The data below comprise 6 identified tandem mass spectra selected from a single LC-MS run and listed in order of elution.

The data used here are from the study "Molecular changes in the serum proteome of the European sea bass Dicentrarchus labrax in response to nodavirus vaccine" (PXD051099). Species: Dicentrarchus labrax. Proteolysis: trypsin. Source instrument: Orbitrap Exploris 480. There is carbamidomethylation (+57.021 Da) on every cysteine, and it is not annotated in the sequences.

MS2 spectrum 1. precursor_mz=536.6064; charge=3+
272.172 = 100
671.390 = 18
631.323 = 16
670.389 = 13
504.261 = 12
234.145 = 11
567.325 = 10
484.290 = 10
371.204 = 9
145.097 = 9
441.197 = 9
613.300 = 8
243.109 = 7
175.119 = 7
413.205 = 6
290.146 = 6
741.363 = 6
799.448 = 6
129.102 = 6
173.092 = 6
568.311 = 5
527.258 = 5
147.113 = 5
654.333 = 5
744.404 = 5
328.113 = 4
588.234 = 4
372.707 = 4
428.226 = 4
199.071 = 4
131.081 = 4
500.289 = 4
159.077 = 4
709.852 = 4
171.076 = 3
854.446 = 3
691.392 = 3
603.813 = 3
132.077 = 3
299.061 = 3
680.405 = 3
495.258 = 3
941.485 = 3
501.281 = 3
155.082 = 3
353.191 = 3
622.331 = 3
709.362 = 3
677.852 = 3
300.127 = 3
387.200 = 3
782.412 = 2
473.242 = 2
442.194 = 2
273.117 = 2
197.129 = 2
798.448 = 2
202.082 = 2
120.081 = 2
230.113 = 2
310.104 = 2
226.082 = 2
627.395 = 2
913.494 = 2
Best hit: ATQTADDTLQM(ox)IRK
Confidence: 0.90
Assignments: 129.102 -> y1-18 | 145.097 -> a2 | 147.113 -> y1 | 155.082 -> b2-18 | 173.092 -> b2 | 603.813 -> y10^2 | 622.331 -> y11-64^2 | 627.395 -> y5-64 | 654.333 -> y11^2 | 691.392 -> y5 | 709.362 -> y12-18^2 | 709.852 -> y12-17^2
Looks chimeric with: ASNQGLIDPR (2+), giving 159.077 -> b2 | 175.119 -> y1 | 272.172 -> y2 | 273.117 -> b3 | 387.200 -> y3 | 670.389 -> y6 | 798.448 -> y7

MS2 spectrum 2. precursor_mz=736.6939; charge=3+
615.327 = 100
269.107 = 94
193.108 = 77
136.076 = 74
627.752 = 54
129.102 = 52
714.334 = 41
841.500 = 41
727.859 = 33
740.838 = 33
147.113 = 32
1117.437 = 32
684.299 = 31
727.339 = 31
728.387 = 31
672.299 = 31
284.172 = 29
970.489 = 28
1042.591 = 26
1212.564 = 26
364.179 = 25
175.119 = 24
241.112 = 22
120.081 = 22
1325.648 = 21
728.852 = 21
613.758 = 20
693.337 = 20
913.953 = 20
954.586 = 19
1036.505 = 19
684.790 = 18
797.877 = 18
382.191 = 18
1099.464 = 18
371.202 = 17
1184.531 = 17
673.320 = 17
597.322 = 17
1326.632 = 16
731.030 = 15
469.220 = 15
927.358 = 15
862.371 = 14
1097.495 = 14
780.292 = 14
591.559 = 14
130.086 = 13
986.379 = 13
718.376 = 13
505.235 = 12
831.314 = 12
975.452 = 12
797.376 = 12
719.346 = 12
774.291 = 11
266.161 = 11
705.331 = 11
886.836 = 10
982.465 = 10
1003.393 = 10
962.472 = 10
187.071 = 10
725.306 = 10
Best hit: HMISGSCTENHILIPFSHK
Confidence: 0.99
Assignments: 120.081 -> imm F | 129.102 -> y1-18 | 130.086 -> y1-17 | 147.113 -> y1 | 241.112 -> a2 | 266.161 -> y2-18 | 269.107 -> b2 | 284.172 -> y2 | 364.179 -> b3-18 | 371.202 -> y3 | 382.191 -> b3 | 469.220 -> b4 | 597.322 -> y5-18 | 615.327 -> y5 | 627.752 -> b11^2 | 684.299 -> b12^2 | 718.376 -> y12^2 | 731.030 -> p-17^3 | 740.838 -> b13^2 | 797.376 -> b14^2 | 797.877 -> b14^2 13C | 841.500 -> y7 | 913.953 -> y16^2 | 954.586 -> y8 | 970.489 -> y17^2 | 1003.393 -> b9 | 1117.437 -> b10

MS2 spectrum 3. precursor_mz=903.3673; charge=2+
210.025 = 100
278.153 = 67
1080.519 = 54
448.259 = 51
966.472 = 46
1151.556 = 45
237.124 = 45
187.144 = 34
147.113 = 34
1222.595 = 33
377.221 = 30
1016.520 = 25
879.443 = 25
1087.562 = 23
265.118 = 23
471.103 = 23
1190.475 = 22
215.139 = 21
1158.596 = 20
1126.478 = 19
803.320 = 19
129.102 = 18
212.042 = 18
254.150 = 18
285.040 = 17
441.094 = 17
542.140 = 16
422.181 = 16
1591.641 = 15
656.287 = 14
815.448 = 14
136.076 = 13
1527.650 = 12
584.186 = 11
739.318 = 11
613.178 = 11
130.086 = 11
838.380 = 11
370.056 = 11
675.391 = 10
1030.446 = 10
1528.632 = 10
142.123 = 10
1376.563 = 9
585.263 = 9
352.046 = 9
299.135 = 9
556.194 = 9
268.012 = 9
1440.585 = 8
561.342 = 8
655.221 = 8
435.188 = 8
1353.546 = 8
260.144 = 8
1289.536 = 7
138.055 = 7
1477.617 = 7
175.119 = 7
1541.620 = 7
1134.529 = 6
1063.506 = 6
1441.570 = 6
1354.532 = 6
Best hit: TYTSYCQVM(ox)AYSCR
Confidence: 0.99
Assignments: 136.076 -> imm Y | 175.119 -> y1 | 237.124 -> a2 | 265.118 -> b2 | 422.181 -> y3 | 435.188 -> b4-18 | 656.287 -> y5 | 739.318 -> y6-64 | 803.320 -> y6 | 1030.446 -> y8 | 1126.478 -> y9-64 | 1190.475 -> y9 | 1289.536 -> y10-64 | 1353.546 -> y10 | 1440.585 -> y11 | 1477.617 -> y12-64 | 1541.620 -> y12

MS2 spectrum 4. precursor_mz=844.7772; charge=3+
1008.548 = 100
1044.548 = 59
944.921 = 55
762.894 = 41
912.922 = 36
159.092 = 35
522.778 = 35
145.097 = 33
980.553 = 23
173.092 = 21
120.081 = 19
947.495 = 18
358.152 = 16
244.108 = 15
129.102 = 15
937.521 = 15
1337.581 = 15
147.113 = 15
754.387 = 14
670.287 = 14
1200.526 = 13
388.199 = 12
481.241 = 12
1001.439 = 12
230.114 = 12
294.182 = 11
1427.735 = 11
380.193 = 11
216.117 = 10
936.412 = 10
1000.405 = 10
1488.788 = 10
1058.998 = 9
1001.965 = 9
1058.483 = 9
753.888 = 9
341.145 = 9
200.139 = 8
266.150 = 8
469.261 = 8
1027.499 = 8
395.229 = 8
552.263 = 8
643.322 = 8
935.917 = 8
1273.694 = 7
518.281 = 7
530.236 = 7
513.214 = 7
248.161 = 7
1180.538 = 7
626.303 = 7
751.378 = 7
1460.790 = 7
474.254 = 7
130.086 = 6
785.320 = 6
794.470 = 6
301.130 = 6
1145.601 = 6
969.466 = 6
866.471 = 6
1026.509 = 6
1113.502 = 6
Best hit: VDGERPVIAAPPANTPPQSNNIFK
Confidence: 0.90
Assignments: 120.081 -> imm F | 129.102 -> y1-18 | 130.086 -> y1-17 | 147.113 -> y1 | 266.150 -> internal-APP | 294.182 -> y2 | 380.193 -> internal-PPAN | 469.261 -> b9^2 | 474.254 -> y8^2 | 481.241 -> internal-PPANT | 522.778 -> y9^2 | 753.888 -> y14-18^2 | 754.387 -> y14-17^2 | 762.894 -> y14^2 | 866.471 -> b8 | 937.521 -> b9 | 947.495 -> y8 | 980.553 -> a10 | 1008.548 -> b10 | 1044.548 -> y9 | 1145.601 -> y10 | 1273.694 -> b13 | 1427.735 -> y13 | 1460.790 -> a15 | 1488.788 -> b15

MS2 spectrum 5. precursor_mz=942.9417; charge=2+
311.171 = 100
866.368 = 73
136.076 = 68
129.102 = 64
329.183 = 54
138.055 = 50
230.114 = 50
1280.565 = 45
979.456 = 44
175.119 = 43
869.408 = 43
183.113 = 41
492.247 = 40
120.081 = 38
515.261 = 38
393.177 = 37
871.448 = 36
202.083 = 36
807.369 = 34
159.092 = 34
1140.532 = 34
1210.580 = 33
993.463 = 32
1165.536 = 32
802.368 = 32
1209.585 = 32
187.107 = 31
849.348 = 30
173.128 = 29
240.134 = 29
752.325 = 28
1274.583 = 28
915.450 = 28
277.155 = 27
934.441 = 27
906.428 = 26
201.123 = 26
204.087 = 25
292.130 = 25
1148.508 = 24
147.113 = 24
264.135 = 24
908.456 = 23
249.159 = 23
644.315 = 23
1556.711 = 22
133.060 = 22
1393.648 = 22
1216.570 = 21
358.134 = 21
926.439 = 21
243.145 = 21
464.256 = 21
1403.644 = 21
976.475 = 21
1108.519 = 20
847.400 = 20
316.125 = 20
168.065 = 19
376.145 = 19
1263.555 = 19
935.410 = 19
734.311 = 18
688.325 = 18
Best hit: VTQYLDWINKTM(ox)QDN
Confidence: 0.99
Assignments: 133.060 -> y1 | 136.076 -> imm Y | 159.092 -> imm W | 173.128 -> a2 | 183.113 -> b2-18 | 201.123 -> b2 | 230.114 -> internal-TQ | 243.145 -> internal-NK | 249.159 -> internal-YL-28 | 264.135 -> internal-QY-28 | 277.155 -> internal-YL | 292.130 -> internal-QY | 311.171 -> b3-18 | 329.183 -> b3 | 358.134 -> y3-18 | 376.145 -> y3 | 393.177 -> internal-TQY | 492.247 -> b4 | 688.325 -> y11-18^2 | 734.311 -> y6-18 | 752.325 -> y6 | 802.368 -> y7-64 | 849.348 -> y7-17 | 866.368 -> y7 | 906.428 -> b7 | 915.450 -> y8-64 | 934.441 -> p-17^2 | 979.456 -> y8 | 1148.508 -> y9-17 | 1165.536 -> y9 | 1216.570 -> y10-64 | 1263.555 -> y10-17 | 1280.565 -> y10 | 1393.648 -> y11 | 1556.711 -> y12
Looks chimeric with: VTGASESLFSVYEPQDR (2+), giving 175.119 -> y1 | 515.261 -> y4 | 807.369 -> y6 | 993.463 -> y8 | 1140.532 -> y9

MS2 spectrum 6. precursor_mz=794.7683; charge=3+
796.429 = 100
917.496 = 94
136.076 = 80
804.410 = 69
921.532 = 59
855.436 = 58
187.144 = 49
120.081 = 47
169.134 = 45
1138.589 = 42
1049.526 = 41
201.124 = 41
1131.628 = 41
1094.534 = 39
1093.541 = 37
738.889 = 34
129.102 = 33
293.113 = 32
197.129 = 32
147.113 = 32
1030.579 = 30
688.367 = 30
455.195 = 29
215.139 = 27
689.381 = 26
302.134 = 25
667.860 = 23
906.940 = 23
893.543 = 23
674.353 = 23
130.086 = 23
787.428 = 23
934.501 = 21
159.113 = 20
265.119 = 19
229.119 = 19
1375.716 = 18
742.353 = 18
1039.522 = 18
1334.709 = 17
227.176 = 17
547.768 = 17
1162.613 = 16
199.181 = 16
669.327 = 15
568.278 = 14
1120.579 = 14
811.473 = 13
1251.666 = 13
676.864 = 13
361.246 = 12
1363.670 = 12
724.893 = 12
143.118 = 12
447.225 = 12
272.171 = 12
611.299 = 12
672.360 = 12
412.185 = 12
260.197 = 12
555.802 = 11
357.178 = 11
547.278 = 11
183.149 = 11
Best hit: YEVNVHLPSVITILDQEATLK
Confidence: 0.99
Assignments: 129.102 -> y1-18 | 130.086 -> y1-17 | 136.076 -> imm Y | 147.113 -> y1 | 187.144 -> internal-IT-28 | 197.129 -> internal-IT-18 | 199.181 -> internal-IL-28 | 201.124 -> internal-EV-28 | 215.139 -> internal-IT | 227.176 -> internal-IL | 229.119 -> internal-EV | 260.197 -> y2 | 265.119 -> a2 | 293.113 -> b2 | 302.134 -> internal-EAT | 357.178 -> internal-LDQ | 361.246 -> y3 | 667.860 -> b12-18^2 | 672.360 -> y6-17 | 676.864 -> b12^2 | 689.381 -> y6 | 724.893 -> b13-17^2 | 742.353 -> b6 | 804.410 -> y7 | 855.436 -> b7 | 917.496 -> y8 | 1030.579 -> y9 | 1039.522 -> b9 | 1120.579 -> b10-18 | 1131.628 -> y10 | 1138.589 -> b10 | 1251.666 -> b11 | 1334.709 -> b12-18